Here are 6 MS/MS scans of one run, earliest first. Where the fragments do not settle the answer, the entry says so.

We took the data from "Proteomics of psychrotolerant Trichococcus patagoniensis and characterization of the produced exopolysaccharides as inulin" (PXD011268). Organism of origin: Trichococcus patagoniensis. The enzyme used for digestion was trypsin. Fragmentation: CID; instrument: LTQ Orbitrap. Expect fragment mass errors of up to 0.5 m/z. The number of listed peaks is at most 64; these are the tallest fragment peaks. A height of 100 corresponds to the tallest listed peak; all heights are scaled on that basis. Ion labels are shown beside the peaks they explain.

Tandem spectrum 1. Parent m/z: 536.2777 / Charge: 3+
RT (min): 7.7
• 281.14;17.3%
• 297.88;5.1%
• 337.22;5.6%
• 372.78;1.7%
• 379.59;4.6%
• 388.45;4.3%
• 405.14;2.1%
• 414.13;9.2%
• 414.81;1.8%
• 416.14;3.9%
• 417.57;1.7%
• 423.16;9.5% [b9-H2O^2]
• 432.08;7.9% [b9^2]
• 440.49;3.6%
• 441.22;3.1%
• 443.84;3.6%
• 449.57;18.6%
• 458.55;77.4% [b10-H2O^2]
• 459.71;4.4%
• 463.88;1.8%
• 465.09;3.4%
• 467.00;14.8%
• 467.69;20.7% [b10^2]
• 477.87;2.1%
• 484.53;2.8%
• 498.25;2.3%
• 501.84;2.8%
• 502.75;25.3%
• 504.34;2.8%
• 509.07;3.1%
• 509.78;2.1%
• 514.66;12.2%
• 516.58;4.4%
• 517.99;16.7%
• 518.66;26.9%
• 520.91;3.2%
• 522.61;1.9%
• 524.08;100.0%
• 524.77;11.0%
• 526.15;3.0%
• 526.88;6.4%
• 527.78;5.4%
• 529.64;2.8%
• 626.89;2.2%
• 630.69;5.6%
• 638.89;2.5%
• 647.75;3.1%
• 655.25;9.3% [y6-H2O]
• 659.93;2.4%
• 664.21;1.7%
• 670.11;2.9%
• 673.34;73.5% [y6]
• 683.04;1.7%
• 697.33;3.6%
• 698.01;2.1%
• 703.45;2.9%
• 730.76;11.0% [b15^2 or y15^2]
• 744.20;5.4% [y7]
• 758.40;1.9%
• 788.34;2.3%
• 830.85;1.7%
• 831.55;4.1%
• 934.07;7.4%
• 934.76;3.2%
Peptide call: M[Oxidation]AKPASSSSAPTQTVK
Posterior probability: 99%
Modifications: oxidation on M1; Elemental formula: C66H115N19O25S; Calculated monoisotopic mass: 1605.8032 Da

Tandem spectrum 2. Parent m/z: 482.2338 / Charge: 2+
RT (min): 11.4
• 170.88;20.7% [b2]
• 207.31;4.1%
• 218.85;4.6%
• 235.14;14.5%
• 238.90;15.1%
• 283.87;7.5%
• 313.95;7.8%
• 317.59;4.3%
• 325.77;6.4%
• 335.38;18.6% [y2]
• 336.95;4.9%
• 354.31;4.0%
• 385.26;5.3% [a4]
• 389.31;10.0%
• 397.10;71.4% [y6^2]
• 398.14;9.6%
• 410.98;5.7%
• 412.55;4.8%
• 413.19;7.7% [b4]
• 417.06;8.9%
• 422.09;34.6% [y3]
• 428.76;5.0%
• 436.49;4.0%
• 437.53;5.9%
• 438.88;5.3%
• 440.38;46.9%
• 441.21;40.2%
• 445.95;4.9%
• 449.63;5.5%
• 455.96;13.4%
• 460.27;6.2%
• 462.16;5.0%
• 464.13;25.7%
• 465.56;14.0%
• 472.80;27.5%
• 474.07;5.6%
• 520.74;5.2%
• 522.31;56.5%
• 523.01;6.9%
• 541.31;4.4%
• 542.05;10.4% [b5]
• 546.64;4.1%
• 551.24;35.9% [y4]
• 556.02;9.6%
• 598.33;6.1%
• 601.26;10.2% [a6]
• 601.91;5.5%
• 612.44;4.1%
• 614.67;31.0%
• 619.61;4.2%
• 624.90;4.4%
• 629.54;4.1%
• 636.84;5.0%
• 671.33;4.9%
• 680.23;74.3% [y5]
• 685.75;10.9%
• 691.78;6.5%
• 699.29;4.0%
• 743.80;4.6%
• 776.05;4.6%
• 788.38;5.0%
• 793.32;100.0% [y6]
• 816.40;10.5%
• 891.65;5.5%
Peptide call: AVIEESC[Carbamidomethyl]R
Posterior probability: 99%
Modifications: carbamidomethylation on C7; Elemental formula: C38H66N12O15S; Calculated monoisotopic mass: 962.4491 Da

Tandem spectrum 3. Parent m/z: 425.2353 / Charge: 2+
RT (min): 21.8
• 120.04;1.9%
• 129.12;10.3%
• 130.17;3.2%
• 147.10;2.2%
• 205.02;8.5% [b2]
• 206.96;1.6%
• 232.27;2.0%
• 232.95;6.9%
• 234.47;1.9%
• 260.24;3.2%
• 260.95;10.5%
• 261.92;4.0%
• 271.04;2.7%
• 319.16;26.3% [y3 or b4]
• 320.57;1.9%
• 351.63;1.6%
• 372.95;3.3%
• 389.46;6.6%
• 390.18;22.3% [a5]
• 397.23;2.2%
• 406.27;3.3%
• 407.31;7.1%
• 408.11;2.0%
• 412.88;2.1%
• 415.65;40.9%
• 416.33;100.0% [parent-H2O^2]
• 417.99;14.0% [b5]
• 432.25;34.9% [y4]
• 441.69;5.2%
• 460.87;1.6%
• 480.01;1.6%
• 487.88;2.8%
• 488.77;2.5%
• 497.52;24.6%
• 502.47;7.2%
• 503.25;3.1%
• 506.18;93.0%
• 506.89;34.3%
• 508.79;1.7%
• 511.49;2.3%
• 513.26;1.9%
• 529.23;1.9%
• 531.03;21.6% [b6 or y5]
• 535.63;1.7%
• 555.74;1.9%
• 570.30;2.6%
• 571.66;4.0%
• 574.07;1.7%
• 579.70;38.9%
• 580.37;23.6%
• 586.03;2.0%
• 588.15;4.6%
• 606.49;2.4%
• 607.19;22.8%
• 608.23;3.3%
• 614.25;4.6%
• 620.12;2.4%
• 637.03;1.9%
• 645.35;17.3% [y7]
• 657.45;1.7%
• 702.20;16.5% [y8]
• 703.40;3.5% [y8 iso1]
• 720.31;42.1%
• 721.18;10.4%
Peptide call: FGGGVLGSR
Posterior probability: 80%
Could also be: FGNVLGSR - 20%
More than one sequence is compatible with the scan.

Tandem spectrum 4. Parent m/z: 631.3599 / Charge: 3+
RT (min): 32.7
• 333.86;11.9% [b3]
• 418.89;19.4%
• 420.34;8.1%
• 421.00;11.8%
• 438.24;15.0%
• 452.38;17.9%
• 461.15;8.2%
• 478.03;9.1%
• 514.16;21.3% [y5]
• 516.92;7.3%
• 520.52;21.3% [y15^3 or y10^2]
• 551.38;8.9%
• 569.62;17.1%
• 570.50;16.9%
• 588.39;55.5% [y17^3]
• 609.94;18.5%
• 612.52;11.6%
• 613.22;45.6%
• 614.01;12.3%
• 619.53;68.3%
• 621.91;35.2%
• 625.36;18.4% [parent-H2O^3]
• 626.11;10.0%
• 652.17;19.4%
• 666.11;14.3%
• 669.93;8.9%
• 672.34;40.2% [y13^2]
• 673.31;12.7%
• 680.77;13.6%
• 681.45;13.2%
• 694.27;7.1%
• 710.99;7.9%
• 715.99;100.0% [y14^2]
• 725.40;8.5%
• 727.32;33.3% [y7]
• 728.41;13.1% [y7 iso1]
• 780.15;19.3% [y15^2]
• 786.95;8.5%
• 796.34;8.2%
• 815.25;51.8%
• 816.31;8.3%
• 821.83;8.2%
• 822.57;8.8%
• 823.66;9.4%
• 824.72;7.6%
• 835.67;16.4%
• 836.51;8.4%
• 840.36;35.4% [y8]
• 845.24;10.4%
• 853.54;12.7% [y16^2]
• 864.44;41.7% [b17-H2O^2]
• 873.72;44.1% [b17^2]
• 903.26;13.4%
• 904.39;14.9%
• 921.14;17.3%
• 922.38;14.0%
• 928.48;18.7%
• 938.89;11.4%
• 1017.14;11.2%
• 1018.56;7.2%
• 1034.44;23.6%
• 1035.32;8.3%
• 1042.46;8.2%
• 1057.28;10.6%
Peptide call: EGFKSGFVSIIGRPNVGK
Posterior probability: 90%
Modifications: none; Elemental formula: C86H138N24O24; Calculated monoisotopic mass: 1891.0316 Da

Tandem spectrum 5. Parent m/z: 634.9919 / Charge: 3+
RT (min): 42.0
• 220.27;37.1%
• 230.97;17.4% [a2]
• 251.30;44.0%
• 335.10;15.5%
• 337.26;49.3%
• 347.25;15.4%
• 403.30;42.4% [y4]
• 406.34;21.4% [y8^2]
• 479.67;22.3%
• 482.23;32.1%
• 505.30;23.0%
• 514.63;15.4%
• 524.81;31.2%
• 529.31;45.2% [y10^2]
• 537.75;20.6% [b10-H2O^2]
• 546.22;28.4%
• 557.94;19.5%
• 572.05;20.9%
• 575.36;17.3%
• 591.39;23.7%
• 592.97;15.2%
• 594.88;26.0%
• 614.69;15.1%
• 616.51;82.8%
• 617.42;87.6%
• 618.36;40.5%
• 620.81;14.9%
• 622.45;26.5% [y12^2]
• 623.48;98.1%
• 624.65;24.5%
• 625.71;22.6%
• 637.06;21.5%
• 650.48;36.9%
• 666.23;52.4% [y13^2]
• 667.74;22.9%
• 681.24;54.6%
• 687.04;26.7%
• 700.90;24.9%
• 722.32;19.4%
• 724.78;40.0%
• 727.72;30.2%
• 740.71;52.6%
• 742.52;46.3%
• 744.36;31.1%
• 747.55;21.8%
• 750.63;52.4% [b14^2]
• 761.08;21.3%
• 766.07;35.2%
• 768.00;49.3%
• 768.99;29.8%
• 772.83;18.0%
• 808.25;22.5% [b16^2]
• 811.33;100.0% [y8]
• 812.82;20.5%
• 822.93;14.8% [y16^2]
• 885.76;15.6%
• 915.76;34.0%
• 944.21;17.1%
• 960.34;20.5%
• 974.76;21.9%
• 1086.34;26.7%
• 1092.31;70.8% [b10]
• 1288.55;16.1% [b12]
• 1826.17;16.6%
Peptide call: [Acetyl]-SEEANSVSFVPVIVGGNR
Posterior probability: 90%
Modifications: acetylation on the N-terminus; Elemental formula: C82H131N23O29; Calculated monoisotopic mass: 1901.9483 Da

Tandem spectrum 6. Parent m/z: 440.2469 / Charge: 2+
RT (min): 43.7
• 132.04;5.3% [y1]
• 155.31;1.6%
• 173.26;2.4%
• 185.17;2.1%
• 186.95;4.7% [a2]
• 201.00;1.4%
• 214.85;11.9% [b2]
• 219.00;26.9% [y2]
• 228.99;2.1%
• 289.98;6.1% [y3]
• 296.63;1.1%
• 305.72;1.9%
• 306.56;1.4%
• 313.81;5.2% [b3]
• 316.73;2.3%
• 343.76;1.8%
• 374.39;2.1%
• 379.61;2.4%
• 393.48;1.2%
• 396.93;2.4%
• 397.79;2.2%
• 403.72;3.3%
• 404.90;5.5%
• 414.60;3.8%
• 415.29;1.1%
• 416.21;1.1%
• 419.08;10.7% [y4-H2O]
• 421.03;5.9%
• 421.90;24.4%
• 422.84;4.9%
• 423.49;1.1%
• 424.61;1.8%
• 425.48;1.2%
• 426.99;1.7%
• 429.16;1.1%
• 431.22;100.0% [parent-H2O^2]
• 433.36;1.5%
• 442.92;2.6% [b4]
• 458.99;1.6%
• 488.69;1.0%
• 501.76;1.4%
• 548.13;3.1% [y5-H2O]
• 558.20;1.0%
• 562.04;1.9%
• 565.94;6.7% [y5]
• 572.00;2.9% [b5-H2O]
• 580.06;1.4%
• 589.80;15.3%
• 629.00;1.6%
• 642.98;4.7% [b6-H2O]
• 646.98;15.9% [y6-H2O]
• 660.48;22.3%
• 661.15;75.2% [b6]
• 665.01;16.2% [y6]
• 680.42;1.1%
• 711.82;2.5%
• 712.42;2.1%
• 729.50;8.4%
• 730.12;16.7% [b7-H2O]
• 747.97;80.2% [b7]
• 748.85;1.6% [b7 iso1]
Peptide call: TLVEFASL
Posterior probability: 98%
Modifications: none; Elemental formula: C41H66N8O13; Calculated monoisotopic mass: 878.4749 Da